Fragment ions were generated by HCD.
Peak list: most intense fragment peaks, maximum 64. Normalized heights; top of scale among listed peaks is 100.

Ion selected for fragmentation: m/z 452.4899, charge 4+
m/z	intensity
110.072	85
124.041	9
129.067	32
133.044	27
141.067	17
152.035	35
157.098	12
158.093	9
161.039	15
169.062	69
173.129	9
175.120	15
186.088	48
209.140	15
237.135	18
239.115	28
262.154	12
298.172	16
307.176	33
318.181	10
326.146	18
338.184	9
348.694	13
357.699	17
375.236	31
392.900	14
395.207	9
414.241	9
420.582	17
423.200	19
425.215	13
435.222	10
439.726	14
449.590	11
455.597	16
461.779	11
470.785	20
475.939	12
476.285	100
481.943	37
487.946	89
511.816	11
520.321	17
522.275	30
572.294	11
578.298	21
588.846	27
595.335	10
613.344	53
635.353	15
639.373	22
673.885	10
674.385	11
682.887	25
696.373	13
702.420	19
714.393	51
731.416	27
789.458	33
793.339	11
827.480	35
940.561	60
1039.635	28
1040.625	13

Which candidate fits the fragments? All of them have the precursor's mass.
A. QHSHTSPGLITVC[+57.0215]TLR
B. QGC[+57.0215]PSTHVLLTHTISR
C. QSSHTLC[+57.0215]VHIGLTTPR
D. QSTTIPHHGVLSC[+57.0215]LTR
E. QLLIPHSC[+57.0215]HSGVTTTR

QGC[+57.0215]PSTHVLLTHTISR (B). The matched b and y ions number 1 for A, 22 for B, 1 for C, 1 for D and 3 for E.

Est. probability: 0.99
Peaks accounted for:
* 110.072 = immonium H
* 133.044 = immonium C(cam)
* 158.093 = a2
* 169.062 = b2-NH3
* 175.120 = y1
* 186.088 = b2
* 209.140 = int HV-CO
* 237.135 = int HV
* 239.115 = int TH
* 262.154 = y2
* 298.172 = y5-H2O 2+
* 307.176 = y5 2+
* 326.146 = int STH
* 338.184 = int THV
* 348.694 = y6-H2O 2+
* 357.699 = y6 2+
* 375.236 = y3
* 392.900 = y10 3+
* 414.241 = y7 2+
* 423.200 = int PSTH
* 425.215 = int STHV
* 455.597 = y12 3+
* 461.779 = y8-H2O 2+
* 470.785 = y8 2+
* 476.285 = y4
* 487.946 = y13 3+
* 520.321 = y9 2+
* 588.846 = y10 2+
* 595.335 = y5-H2O
* 613.344 = y5
* 635.353 = int PSTHVL
* 639.373 = y11 2+
* 673.885 = y12-H2O 2+
* 674.385 = y12-NH3 2+
* 682.887 = y12 2+
* 696.373 = y6-H2O
* 714.393 = y6
* 731.416 = y13 2+
* 827.480 = y7
* 940.561 = y8
* 1039.635 = y9